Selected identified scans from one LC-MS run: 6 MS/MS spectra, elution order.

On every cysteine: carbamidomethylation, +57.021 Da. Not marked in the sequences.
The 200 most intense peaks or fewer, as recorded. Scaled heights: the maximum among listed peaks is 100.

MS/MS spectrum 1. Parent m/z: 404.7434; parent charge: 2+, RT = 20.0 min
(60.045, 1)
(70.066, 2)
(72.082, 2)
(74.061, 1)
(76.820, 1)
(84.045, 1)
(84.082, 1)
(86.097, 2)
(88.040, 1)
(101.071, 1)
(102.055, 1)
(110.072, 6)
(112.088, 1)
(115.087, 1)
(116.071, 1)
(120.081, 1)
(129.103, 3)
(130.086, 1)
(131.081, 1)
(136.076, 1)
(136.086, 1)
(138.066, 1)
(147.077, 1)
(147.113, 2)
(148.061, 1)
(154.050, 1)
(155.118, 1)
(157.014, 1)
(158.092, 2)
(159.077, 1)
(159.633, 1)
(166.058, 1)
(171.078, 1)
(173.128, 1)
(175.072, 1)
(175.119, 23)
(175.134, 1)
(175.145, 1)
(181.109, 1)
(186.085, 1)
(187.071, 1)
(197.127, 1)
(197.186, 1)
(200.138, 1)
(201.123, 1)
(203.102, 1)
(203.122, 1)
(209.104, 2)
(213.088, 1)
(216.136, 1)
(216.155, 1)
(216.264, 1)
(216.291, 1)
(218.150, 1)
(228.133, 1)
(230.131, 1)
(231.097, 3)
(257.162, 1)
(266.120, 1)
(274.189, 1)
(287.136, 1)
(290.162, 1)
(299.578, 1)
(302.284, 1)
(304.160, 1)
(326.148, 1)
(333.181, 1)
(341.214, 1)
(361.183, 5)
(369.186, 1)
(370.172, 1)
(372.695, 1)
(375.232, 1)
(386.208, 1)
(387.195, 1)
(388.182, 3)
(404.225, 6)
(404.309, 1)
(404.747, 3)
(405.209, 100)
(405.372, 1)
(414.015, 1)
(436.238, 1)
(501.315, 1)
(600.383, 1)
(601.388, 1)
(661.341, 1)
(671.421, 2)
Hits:
1. HAVQVVR (prob. 99%)
Peak annotations:
175.119,y1
274.189,y2
501.315,y4
600.383,y5
671.421,y6
209.104,b2
158.092,y1-NH3
257.162,y2-NH3
290.162,b3-H2O
181.109,a2
404.747,p++
200.138,int VQ-CO
228.133,int VQ
72.082,imm(V)
84.045,imm(Q-NH3)
101.071,imm(Q)
110.072,imm(H)
112.088,imm(R-NH3)
601.388,y5 M+1

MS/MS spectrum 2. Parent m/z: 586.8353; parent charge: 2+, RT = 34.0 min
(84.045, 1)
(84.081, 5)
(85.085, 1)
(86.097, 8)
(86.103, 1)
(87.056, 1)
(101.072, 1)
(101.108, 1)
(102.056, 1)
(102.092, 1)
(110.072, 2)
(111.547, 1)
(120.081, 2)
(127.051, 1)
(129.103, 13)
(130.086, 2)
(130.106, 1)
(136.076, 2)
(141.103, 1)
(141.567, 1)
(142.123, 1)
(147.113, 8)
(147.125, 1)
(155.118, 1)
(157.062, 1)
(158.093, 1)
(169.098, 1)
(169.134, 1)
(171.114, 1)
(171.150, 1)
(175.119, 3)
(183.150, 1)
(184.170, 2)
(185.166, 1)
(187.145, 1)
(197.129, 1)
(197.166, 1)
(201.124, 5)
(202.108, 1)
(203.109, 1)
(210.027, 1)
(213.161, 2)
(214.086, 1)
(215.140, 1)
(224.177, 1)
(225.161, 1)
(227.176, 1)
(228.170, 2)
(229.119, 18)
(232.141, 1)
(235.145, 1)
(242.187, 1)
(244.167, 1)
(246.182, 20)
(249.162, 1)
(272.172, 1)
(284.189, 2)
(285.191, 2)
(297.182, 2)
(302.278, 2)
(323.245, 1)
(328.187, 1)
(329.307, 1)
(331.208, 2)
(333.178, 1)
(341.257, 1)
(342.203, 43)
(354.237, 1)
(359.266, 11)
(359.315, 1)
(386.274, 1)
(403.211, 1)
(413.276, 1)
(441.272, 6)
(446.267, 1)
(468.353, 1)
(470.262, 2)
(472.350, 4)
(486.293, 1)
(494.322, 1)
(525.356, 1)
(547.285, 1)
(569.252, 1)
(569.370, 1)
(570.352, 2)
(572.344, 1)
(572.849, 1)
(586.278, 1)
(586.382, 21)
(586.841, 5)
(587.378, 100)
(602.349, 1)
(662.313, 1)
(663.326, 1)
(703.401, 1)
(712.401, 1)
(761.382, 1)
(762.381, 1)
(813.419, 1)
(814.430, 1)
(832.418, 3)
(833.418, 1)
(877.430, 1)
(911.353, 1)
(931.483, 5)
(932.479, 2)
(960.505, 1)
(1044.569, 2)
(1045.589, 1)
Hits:
1. KLVAVDTDGVR (prob. 90%)
Peak annotations:
175.119,y1
331.208,y3
547.285,y5
662.313,y6
761.382,y7
832.418,y8
931.483,y9
1044.569,y10
242.187,b2
341.257,b3
158.093,y1-NH3
224.177,b2-H2O
225.161,b2-NH3
323.245,b3-H2O
101.108,a1
586.841,p++
84.081,imm(K-NH3)
86.097,imm(L/I)
85.085,imm(K-NH3) M+1
762.381,y7 M+1
833.418,y8 M+1
932.479,y9 M+1

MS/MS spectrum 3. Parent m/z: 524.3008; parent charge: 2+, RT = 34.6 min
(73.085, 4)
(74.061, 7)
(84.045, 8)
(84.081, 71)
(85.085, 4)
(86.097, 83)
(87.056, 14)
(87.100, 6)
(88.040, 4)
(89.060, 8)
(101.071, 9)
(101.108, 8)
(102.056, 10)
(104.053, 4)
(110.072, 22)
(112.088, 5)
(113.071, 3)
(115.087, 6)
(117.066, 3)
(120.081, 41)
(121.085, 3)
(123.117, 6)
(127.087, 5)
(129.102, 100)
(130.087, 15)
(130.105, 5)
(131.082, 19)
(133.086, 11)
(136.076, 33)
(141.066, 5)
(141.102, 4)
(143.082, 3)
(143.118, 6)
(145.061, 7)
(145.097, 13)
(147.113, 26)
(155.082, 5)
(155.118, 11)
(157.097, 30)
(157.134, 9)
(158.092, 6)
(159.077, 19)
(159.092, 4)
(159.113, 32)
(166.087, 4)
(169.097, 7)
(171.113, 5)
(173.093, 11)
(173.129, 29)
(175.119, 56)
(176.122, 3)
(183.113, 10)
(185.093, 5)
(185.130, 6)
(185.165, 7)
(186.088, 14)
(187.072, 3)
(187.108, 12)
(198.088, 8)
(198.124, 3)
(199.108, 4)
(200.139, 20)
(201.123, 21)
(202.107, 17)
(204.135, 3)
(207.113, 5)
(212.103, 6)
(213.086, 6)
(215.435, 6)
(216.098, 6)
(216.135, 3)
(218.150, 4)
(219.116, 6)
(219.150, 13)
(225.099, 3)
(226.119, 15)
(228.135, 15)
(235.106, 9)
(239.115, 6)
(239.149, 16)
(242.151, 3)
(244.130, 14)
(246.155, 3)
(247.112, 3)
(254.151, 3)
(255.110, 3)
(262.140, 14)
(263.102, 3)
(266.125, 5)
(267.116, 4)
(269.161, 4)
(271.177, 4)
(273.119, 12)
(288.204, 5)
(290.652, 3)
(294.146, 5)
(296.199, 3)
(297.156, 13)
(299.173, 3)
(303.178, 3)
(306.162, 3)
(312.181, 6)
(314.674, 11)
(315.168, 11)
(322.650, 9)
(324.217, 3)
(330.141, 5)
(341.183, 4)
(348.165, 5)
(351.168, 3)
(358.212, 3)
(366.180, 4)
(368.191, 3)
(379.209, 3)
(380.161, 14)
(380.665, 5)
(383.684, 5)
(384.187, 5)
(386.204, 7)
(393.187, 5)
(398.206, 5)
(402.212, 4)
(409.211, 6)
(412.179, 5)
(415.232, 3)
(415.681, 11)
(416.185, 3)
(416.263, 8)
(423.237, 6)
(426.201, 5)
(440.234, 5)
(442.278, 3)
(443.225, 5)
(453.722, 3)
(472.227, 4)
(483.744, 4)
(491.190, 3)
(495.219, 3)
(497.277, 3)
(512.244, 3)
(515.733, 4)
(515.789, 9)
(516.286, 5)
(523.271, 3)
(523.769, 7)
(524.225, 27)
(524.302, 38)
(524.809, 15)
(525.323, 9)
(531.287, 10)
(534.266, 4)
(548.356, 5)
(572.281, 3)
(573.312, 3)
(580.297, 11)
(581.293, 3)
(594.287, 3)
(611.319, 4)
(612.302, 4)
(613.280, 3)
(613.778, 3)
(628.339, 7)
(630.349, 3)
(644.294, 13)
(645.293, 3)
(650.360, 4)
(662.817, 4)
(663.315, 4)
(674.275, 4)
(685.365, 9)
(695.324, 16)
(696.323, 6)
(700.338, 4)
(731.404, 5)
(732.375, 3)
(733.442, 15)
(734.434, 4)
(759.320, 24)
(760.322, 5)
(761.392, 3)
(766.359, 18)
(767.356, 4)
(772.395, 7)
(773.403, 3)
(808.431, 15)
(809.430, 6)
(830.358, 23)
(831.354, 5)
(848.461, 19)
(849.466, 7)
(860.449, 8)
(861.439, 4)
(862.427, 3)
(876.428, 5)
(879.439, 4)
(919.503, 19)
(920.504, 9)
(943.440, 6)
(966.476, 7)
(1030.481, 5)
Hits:
1. KADGQFILR (prob. 99%)
Peak annotations:
175.119,y1
288.204,y2
548.356,y4
733.442,y6
848.461,y7
919.503,y8
200.139,b2
315.168,b3
158.092,y1-NH3
271.177,y2-NH3
183.113,b2-NH3
297.156,b3-H2O
101.108,a1
515.789,p-NH3++
524.302,p++
84.045,imm(Q-NH3)
84.081,imm(K-NH3)
86.097,imm(L/I)
88.040,imm(D)
101.071,imm(Q)
112.088,imm(R-NH3)
120.081,imm(F)
85.085,imm(K-NH3) M+1
87.100,imm(L/I) M+1
121.085,imm(F) M+1
176.122,y1 M+1
516.286,p-NH3++ M+1
849.466,y7 M+1
920.504,y8 M+1

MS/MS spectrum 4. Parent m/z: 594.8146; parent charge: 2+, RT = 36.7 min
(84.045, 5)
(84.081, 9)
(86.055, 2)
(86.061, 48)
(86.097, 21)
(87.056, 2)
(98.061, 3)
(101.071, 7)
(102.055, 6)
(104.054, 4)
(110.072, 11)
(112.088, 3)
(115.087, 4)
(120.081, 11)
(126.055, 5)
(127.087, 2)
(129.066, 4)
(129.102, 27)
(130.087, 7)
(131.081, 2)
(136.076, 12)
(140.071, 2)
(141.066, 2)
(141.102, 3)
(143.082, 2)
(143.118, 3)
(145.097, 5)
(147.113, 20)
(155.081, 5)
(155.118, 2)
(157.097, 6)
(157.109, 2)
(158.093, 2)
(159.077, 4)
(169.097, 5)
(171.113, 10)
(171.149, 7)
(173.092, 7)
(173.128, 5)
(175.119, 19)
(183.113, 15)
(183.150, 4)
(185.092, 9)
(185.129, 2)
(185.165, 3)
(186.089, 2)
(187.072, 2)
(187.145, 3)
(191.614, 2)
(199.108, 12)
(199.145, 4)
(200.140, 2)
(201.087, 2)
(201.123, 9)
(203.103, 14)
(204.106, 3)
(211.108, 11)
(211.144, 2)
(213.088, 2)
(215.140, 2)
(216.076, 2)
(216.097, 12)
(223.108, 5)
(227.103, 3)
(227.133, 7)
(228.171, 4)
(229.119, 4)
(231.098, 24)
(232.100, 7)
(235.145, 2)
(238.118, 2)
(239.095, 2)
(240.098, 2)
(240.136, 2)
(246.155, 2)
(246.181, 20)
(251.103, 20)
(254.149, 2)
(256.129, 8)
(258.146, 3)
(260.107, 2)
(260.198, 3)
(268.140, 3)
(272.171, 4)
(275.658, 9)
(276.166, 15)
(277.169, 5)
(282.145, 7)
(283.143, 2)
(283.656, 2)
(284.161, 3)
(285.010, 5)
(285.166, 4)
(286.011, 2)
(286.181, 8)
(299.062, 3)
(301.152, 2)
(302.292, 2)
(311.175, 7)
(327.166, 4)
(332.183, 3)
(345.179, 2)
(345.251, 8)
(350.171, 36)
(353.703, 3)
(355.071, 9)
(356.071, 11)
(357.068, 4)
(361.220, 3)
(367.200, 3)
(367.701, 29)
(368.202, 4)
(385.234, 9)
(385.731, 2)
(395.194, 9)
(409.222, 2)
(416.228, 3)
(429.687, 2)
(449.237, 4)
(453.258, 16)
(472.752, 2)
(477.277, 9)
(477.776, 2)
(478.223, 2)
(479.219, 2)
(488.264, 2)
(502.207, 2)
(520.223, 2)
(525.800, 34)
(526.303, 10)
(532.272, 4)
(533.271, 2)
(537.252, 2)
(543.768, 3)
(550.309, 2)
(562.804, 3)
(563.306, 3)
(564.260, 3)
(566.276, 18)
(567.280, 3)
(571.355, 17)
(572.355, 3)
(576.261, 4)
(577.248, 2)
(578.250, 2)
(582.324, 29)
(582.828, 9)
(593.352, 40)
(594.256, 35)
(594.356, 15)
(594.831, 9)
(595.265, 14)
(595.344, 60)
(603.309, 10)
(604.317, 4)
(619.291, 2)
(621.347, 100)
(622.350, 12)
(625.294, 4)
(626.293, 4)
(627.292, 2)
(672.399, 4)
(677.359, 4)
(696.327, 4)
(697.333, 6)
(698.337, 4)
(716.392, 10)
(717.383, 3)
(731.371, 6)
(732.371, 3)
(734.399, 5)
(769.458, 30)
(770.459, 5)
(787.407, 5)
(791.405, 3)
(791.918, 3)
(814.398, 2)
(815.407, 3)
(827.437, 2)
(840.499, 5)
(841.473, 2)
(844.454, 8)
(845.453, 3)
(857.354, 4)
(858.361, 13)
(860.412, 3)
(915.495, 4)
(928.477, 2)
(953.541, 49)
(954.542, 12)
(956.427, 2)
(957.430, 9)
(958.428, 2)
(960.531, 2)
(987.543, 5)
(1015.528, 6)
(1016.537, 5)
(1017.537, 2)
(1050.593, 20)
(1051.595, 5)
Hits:
1. ATTAQLAEVER (prob. 90%)
Peak annotations:
175.119,y1
532.272,y4
603.309,y5
716.392,y6
844.454,y7
915.495,y8
173.092,b2
345.179,b4
157.109,y1-H2O
158.093,y1-NH3
827.437,y7-NH3
449.237,y8-H2O++
155.081,b2-H2O
256.129,b3-H2O
327.166,b4-H2O
145.097,a2
84.045,imm(E-H2O)
86.097,imm(L/I)
101.071,imm(Q)
102.055,imm(E)
112.088,imm(R-NH3)
533.271,y4 M+1
604.317,y5 M+1
845.453,y7 M+1

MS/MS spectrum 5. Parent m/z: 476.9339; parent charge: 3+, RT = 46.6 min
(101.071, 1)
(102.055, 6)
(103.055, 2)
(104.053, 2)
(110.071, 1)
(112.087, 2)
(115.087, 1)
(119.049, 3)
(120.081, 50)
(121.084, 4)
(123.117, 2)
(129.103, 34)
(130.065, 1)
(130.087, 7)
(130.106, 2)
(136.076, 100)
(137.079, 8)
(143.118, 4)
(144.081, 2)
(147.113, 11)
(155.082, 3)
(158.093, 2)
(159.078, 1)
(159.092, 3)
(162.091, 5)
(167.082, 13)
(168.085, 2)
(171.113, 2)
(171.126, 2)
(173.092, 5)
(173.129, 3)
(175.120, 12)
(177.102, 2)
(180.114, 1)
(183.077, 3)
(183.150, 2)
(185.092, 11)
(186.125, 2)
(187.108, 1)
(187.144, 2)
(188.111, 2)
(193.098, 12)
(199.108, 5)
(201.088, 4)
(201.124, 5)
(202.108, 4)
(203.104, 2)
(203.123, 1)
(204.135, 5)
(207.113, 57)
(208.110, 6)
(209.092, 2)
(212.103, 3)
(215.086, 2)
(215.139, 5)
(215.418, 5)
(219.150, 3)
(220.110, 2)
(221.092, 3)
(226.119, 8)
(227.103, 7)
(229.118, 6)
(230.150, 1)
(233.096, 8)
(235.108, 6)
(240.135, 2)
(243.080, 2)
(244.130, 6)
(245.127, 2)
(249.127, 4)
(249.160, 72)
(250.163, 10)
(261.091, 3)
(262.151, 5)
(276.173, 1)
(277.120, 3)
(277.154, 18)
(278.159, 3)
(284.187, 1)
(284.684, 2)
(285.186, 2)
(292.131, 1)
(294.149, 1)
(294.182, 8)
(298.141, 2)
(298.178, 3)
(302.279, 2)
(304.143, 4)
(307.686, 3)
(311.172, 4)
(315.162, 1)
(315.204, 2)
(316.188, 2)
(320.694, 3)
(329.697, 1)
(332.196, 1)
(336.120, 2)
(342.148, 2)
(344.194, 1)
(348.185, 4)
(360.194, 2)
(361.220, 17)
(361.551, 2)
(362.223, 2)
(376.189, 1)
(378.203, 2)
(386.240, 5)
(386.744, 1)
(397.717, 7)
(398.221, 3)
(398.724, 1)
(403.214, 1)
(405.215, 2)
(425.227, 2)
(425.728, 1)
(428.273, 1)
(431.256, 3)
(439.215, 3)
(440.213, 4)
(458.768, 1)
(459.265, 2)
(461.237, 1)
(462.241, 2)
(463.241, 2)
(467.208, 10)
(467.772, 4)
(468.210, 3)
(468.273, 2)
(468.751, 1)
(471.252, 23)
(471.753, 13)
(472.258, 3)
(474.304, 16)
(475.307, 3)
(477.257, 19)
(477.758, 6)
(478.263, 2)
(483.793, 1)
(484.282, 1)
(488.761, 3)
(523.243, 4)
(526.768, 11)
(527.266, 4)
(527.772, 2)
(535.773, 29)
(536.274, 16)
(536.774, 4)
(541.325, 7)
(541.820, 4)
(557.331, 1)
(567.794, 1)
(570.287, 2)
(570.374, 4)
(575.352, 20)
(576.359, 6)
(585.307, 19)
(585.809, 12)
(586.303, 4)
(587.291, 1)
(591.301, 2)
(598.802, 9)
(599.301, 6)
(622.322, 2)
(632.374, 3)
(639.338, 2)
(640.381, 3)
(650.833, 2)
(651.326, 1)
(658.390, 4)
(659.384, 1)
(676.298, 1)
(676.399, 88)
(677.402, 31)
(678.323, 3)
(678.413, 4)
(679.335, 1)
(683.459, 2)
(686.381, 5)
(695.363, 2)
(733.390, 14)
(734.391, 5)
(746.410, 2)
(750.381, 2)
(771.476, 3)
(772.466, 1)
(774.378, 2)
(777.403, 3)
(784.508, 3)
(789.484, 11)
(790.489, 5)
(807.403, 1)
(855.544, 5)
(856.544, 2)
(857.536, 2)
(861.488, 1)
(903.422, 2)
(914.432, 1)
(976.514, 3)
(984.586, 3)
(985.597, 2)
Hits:
1. EAFPEATIVRPAK (prob. 90%)
Peak annotations:
147.113,y1
315.204,y3
570.374,y5
683.459,y6
784.508,y7
855.544,y8
428.273,y8++
984.586,y9
541.325,y10++
201.088,b2
129.103,y1-H2O
130.087,y1-NH3
201.124,y2-NH3
298.178,y3-NH3
483.793,y9-H2O++
484.282,y9-NH3++
183.077,b2-H2O
102.055,a1
173.092,a2
112.087,imm(R-NH3)
120.081,imm(F)
121.084,imm(F) M+1
130.106,y1-H2O M+1
856.544,y8 M+1
985.597,y9 M+1
Likely co-fragmented peptide: YLTTLVSR, 2+, precursor 476.78. Ions: y1 175.120, y2 262.151, b2 277.154, y3 361.220, b3 378.203, y4 474.304, y5 575.352, y6 676.399, y7 789.484

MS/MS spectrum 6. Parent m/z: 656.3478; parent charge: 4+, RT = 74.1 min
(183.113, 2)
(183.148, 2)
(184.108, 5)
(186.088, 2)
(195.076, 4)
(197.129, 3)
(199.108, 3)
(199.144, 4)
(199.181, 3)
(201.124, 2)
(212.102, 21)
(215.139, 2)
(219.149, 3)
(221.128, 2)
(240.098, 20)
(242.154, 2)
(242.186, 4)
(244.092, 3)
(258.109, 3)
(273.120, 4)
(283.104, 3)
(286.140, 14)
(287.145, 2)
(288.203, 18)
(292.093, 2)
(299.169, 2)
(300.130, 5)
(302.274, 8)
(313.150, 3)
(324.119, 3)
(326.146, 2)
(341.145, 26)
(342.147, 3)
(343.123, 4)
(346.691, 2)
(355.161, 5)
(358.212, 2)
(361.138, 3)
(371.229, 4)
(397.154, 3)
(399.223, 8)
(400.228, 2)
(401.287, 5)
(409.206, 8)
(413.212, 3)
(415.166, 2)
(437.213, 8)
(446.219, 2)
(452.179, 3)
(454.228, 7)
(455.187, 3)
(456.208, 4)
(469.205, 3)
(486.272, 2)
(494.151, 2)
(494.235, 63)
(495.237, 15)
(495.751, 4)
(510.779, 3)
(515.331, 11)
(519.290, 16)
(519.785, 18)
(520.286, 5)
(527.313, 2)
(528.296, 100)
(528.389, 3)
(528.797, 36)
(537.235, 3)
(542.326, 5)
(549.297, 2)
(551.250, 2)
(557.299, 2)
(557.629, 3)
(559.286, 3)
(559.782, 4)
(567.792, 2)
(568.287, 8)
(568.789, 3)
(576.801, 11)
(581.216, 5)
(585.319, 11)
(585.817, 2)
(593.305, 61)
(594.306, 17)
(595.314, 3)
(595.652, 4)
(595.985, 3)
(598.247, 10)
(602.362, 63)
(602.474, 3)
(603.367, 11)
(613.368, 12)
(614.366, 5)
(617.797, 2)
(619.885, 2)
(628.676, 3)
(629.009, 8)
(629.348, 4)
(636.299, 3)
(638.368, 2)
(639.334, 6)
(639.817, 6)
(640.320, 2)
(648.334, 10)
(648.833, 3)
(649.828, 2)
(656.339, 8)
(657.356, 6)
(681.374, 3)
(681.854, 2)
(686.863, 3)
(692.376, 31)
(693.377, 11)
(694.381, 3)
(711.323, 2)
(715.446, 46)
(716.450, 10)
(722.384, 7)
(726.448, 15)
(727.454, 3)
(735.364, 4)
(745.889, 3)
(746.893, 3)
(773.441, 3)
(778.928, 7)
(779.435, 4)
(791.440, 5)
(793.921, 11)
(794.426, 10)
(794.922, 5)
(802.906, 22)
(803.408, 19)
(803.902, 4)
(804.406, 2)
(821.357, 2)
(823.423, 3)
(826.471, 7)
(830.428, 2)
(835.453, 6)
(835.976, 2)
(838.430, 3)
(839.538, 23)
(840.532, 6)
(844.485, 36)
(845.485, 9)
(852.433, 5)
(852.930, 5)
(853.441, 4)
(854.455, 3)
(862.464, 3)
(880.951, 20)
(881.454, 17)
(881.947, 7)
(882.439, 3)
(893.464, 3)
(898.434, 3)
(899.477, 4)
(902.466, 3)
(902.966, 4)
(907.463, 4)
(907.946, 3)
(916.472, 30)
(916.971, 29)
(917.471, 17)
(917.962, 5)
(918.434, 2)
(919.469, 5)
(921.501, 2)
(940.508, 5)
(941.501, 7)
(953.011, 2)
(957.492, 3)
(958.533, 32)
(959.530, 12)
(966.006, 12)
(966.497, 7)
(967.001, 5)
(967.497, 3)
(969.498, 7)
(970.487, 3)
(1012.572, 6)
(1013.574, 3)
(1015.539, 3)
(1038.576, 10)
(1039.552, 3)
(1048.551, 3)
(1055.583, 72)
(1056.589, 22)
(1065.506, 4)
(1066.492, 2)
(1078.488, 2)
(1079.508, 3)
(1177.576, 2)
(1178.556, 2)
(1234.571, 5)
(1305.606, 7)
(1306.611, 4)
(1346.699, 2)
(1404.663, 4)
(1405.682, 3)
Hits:
1. GVELKPGFALPHDENVGAVVVGFDR (prob. 99%)
Peak annotations:
437.213,y3
494.235,y4
593.305,y5
692.376,y6
346.691,y6++
791.440,y7
286.140,b3
399.223,b4
527.313,b5
1012.572,b10
745.889,b14++
802.906,b15++
852.433,b16++
880.951,b17++
916.472,b18++
966.006,b19++
1015.539,b20++
273.120,y2-NH3
902.466,y9-NH3
907.463,b18-H2O++
907.946,b18-NH3++
957.492,b19-NH3++
371.229,a4
486.272,int PGFAL
287.145,b3 M+1
400.228,b4 M+1
495.237,y4 M+1
594.306,y5 M+1
595.314,y5 M+2
693.377,y6 M+1
694.381,y6 M+2
803.408,b15++ M+1
852.930,b16++ M+1
881.454,b17++ M+1
916.971,b18++ M+1
917.471,b18++ M+2
1013.574,b10 M+1
Likely co-fragmented peptide: ASDSILLAAIGGPK, 2+, precursor 656.88. Ions: b4 361.138, y6 542.326, y7 613.368, y8 726.448, y9 839.538

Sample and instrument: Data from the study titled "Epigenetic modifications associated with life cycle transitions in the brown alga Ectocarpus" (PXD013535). Source species: Ectocarpus siliculosus. Conditions of this sample: strain: Ec32; material: histones from isolated nuclei; extract: acid-extracted histones, SDS-PAGE gel band, protease digest. Enzyme: trypsin. Instrument: Q Exactive HF-X; fragmentation: HCD.